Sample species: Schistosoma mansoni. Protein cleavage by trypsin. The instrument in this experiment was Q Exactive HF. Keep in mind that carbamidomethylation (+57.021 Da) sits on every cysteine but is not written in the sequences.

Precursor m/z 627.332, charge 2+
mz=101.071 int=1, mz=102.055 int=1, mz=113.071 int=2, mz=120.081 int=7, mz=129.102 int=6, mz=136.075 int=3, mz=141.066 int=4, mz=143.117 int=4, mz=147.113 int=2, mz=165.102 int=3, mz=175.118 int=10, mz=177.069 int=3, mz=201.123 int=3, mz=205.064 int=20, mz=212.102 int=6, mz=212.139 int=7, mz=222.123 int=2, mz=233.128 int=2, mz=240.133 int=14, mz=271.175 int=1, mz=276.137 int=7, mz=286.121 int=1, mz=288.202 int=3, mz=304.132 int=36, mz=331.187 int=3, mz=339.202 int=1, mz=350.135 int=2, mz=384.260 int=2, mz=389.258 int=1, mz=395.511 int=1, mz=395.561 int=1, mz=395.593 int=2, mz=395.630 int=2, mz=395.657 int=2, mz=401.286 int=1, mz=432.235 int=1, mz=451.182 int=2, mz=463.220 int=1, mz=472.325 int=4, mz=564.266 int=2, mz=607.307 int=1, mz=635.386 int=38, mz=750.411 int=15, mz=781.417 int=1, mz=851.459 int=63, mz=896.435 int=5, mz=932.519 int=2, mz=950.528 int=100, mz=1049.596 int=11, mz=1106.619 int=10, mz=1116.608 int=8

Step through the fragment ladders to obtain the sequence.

Precursor m/z 627.332, charge 2+, neutral mass 1252.649 Da.

y ions read from the C-terminal end; the starting point is water plus a proton (19.018):
y1 175.118: +156.100 = R
y2 288.202: +113.084 = L/I
y3 401.286: +113.084 = L/I
y4 472.325: +71.039 = A
y5 635.386: +163.061 = Y
y6 750.411: +115.025 = D
y7 851.459: +101.048 = T
y8 950.528: +99.069 = V
y9 1049.596: +99.068 = V
y10 1106.619: +57.023 = G
Interval from the last y ion to the full peptide (MH+): 147.04 = M(+15.99)

b ions: N-terminus first, starting mass one proton (1.007):
b2 205.064: +204.057 = a mass that would fit G + M(+15.99)
b3 304.132: +99.068 = V

The spectrum matches M[Oxidation]GVVTDYALIR, whose calculated mass is 1252.649 Da. The mass differences alone cannot distinguish L from I.

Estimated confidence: near certain
Peak labels: y1 = 175.12, y2 = 288.20, y3 = 401.29, y4 = 472.33, y5 = 635.39, y6 = 750.41, y7 = 851.46, y8 = 950.53, y9 = 1049.60, y10 = 1106.62, b2 = 205.06, b3 = 304.13, y2-NH3 = 271.18, y3-NH3 = 384.26, y8-H2O = 932.52, b2-CH4SO = 141.07, b3-CH4SO = 240.13, b3-H2O = 286.12, b4-CH4SO = 339.20, a2 = 177.07, a3 = 276.14, internal-VT = 201.12, internal-DYA = 350.14, internal-TDYA = 451.18, internal-DYAL = 463.22, immonium Y = 136.08